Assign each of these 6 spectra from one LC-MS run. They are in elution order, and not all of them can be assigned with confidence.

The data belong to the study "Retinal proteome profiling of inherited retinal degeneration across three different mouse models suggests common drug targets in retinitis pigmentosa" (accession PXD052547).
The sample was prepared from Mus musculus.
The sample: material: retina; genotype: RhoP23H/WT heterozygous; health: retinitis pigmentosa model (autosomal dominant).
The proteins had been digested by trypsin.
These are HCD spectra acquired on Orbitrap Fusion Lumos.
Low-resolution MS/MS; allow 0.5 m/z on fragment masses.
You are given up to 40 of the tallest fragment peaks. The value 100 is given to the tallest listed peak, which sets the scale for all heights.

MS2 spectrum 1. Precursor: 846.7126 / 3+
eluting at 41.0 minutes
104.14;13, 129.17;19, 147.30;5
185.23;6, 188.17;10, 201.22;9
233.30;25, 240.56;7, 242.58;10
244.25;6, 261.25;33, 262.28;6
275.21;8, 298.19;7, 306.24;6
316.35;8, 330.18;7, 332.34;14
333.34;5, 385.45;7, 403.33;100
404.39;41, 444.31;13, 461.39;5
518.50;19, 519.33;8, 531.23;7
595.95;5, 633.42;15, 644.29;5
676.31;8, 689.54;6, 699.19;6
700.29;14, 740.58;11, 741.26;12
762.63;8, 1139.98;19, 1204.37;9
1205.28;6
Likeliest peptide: MEAEEVKEQINEDTEEDGGEKK with an M+1 precursor
How sure: favoured, 75%
Next best: MEAEEVKEQIN[Deamidated]EDTEEDGGEKK (outside chance, 10%)
Deamidation and a 13C precursor both add about 1 Da.
Matched peaks for the leading candidate: y1 (147.30); y2 (275.21); y5 (518.50); y6 (633.42); y7 (762.63); b2 (261.25); b3 (332.34); b6 (689.54); y1-H2O (129.17); a2 (233.30); y4-NH3 or b4-NH3 (444.31); Imm-M (104.14); y5 M+1 (519.33)

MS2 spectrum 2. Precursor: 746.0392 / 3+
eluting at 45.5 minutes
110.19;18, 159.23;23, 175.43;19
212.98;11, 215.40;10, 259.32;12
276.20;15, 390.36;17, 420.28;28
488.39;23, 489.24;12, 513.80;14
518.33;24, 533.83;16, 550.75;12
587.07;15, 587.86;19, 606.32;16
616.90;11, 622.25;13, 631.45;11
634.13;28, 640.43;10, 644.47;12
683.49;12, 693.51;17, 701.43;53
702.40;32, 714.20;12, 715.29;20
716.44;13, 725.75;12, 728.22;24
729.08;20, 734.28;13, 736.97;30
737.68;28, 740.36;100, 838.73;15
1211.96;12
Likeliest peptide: GNSDRPLNDNQWHNVVITR with an M+1 precursor
How sure: probable, 90%
Next best: none
Matched peaks: y2 (276.20); y4 (488.39); y6 (701.43); y7 (838.73); y10++ (634.13); b7 (740.36); b11++ (606.32); y6-H2O (683.49); b3 or y2-NH3 (259.32); Imm-H (110.19); Imm-W (159.23)

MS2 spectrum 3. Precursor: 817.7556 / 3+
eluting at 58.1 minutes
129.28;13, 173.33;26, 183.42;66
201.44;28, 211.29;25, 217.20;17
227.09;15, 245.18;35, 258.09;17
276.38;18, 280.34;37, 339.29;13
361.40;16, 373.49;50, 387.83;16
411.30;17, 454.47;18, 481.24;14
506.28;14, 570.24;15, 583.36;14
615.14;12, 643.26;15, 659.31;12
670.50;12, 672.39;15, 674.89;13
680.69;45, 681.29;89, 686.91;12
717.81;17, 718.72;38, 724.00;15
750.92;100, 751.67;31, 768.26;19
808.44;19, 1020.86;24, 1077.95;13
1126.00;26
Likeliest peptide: VTPLPFQPQASSHETLN[Deamidated]VVEEK
How sure: favoured, 75%
Next best: none
Matched peaks: y2 (276.38); y6 (718.72); y18+++ (681.29); y19++ (1077.95); b2 (201.44); b4 (411.30); y1-H2O (129.28); b2-H2O (183.42); b3-H2O (280.34); a2 (173.33); y12++ or b13-H2O++ (686.91)

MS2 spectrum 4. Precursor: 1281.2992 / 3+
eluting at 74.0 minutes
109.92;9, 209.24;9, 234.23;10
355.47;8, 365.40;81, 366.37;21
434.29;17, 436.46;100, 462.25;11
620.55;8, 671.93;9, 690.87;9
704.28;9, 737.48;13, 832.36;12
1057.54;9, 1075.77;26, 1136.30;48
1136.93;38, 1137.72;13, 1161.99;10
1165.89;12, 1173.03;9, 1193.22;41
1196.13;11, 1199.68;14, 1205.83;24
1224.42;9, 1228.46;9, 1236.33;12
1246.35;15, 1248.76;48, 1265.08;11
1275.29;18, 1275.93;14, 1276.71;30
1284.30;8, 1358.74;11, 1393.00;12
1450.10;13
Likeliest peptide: VQHAPPEMGPQPSAEASWQFFMSDKPLNLSVSLSK with an M+1 precursor
How sure: uncertain, 60%
Next best: none
Matched peaks: y2 (234.23); y4 (434.29); y6 (620.55); y10 (1057.54); y31+++ (1136.30); b3 (365.40); b4 (436.46); b25++ (1393.00); b31+++ (1136.93); b32+++ (1165.89); prec-H2O+++ (1275.29); b3 M+1 (366.37)

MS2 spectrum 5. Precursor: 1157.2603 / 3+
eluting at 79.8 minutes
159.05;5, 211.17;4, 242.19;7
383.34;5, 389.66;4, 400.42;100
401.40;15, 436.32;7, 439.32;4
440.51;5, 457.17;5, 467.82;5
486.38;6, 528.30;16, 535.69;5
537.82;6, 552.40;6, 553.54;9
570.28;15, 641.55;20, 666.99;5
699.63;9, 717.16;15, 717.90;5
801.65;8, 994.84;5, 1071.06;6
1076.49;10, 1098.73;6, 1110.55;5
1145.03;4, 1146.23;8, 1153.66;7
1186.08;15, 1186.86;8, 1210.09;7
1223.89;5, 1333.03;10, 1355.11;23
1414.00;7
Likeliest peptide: GSVPIVN[Deamidated]LKDEVLSPSWDSLFSGSQGQLQPGAR
How sure: uncertain, 60%
Next best: GSVPIVNLKDEVLSPSWDSLFSGSQGQLQPGAR with an M+1 precursor (outside chance, 10%)
Deamidation and a 13C precursor both add about 1 Da.
Matched peaks for the leading candidate: y4 (400.42); y5 (528.30); y6 (641.55); y11 (1098.73); y13 (1333.03); y13++ (666.99); y23++ (1223.89); y30+++ (1076.49); b6 (553.54); b11 (1153.66); y4-NH3 (383.34); b5-H2O (436.32); y4 M+1 (401.40)

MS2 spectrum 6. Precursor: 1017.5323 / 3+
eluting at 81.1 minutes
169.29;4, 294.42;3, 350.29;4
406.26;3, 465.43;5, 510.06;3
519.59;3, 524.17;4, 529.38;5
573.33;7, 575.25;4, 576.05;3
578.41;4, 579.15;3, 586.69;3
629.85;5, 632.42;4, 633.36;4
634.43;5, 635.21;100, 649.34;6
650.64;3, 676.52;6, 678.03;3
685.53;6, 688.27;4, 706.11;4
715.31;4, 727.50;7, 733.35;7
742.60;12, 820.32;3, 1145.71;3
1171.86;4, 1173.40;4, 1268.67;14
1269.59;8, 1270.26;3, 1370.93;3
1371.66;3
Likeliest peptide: none found